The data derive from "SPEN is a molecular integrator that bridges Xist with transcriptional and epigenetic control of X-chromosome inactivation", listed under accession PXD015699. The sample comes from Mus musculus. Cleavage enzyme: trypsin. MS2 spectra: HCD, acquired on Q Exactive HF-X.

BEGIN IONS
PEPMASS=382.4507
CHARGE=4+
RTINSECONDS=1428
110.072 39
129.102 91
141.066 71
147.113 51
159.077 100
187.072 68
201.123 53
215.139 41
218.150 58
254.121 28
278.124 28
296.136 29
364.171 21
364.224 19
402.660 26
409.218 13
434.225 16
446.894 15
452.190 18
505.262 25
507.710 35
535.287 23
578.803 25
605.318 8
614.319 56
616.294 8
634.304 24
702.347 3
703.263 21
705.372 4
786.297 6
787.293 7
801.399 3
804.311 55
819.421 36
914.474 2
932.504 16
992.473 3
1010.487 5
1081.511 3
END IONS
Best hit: LGEASHLGKEASEAK
Assignment confidence: 99%
Modifications: none
Precursor mass error: +0.0 ppm
Matched intensity: 52%
Bond coverage: 10 of 14
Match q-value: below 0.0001
Observed mass: 1525.774 Da
Order taken from the database: L1-E3, G8-K9, S12-E13
Fragment assignments: 110.072 -> imm H, 129.102 -> y1-H2O, 147.113 -> y1, 201.123 -> y2-NH3, 218.150 -> y2, 278.124 -> int(ASH-H2O), 296.136 -> int(ASH), 409.218 -> int(ASHL), 434.225 -> y4, 505.262 -> y5, 535.287 -> y10++, 578.803 -> y11++, 605.318 -> y12-H2O++, 614.319 -> y12++, 616.294 -> y6-H2O, 634.304 -> y6, 819.421 -> y8, 932.504 -> y9